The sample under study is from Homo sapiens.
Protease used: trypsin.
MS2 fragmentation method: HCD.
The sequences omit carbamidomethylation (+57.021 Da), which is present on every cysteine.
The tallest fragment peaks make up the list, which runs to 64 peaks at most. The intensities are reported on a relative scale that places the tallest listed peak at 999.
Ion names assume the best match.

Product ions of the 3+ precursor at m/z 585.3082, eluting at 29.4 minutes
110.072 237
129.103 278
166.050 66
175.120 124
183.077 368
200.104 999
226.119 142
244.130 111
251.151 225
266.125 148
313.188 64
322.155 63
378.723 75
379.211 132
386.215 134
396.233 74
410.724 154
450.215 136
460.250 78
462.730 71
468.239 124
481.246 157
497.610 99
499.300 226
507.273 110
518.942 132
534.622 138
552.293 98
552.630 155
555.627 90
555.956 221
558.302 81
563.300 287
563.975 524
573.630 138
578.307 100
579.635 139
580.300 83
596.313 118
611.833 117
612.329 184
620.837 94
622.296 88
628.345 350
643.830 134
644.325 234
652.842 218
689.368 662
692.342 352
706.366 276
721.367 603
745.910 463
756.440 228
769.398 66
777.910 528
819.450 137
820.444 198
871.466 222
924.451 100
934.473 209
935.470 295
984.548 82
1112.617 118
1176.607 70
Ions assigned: 175.12 = y1 +R, 322.16 = y2 +M[Oxidation], 450.22 = y3 +Q, 563.30 = y4 +L, 692.34 = y5 +E, 820.44 = y6 +K, 410.72 = y6++, 935.47 = y7 +D, 468.24 = y7++, 1176.61 = y9 +QI, 721.37 = y11++ +HQ, 481.25 = y11+++, 777.91 = y12++ +I, 518.94 = y12+++, 200.10 = b2 +AQ, 313.19 = b3 +I, 578.31 = b5 +HQ, 706.37 = b6 +Q, 819.45 = b7 +I, 934.47 = b8 +D, 596.31 = b10++ +KE, 386.22 = y3-CH4SO, 499.30 = y4-CH4SO, 628.35 = y5-CH4SO, 756.44 = y6-CH4SO, 378.72 = y6-CH4SO++, 871.47 = y7-CH4SO, 984.55 = y8-CH4SO, 1112.62 = y9-CH4SO, 580.30 = y9-NH3++, 643.83 = y10-H2O++, 644.33 = y10-NH3++, 689.37 = y11-CH4SO++, 745.91 = y12-CH4SO++, 769.40 = y12-NH3++, 183.08 = b2-NH3, 563.98 = parent-CH4SO+++, 579.64 = parent-NH3+++, 244.13 = int. DK, 251.15 = int. IH, 266.13 = int. HQ, 379.21 = int. QIH, 507.27 = int. QIHQ, 110.07 = H immonium
Candidate sequences:
1. AQIHQQIDKELQM[Oxidation]R, 99%
PTMs: oxidation on M13; Molecular formula: C73H124N24O24S; Bond coverage: 11 of 13; Protein's organism: Homo sapiens; Measured neutral mass: 1752.903 Da; Residues the ladder does not order: A1-Q2, H4-Q5